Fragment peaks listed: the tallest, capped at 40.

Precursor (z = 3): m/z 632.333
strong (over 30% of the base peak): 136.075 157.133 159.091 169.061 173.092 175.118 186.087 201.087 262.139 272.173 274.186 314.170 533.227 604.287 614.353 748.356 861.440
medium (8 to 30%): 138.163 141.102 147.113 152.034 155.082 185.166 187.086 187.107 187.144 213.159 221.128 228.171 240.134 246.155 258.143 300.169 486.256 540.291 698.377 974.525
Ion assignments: 159.09 -> imm W, 173.09 -> a2, 175.12 -> y1, 201.09 -> b2, 272.17 -> y2, 314.17 -> b3, 614.35 -> y6, 698.38 -> y13++
ID: AELWLGPQRDDVVSGPR, 90%
Modifications: none; Formula: C83H131N25O26; Calculated monoisotopic mass: 1893.9697 Da; Explained intensity: 34%; Cleavages seen: 6 of 16

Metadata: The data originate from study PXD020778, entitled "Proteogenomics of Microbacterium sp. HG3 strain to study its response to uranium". The sample was obtained from Microbacterium sp. Experimental condition: strain: HG3. The proteins were cleaved with trypsin. Spectra were acquired on Q Exactive HF.